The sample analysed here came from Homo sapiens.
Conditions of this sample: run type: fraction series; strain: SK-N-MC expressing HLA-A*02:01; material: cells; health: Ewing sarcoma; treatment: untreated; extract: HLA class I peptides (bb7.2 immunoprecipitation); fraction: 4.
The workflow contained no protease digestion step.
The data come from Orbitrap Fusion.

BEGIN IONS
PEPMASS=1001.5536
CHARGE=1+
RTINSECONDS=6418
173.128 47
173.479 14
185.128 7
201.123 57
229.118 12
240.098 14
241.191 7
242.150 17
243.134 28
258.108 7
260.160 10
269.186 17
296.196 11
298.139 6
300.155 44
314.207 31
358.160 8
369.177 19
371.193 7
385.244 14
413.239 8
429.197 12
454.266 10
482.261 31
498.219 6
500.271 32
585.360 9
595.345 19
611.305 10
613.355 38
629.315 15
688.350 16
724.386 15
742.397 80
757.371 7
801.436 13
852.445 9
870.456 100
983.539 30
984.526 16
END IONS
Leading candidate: SLIADLEQL [confident]
Modifications: none
Precursor error: +2.2 ppm
Intensity explained: 86%
Backbone bonds with an ion: 7 of 8
Source protein: Filamin-binding LIM protein 1 (FBLIM1, Q8WUP2)
Location: 128-136
Taxon: Homo sapiens
Fragment matches: b8 = 870.456; b7 = 742.397; b2 = 201.123; a2 = 173.128; internal IAD = 300.155; b6 = 613.355; b5 = 500.271; b5-H2O = 482.261; b3 = 314.207; prec-H2O = 983.539; internal LE = 243.134; b6-H2O = 595.345; y2-H2O = 242.150; prec-NH3 = 984.526; y6 = 688.350; b7-H2O = 724.386; b4 = 385.244; internal EQ-H2O = 240.098; y7 = 801.436; internal ADLE = 429.197; internal DL = 229.118; y2 = 260.160; b8-H2O = 852.445; a6 = 585.360; internal DLE = 358.160; internal LIAD = 413.239; y3-H2O = 371.193; internal IA = 185.128; internal EQ = 258.108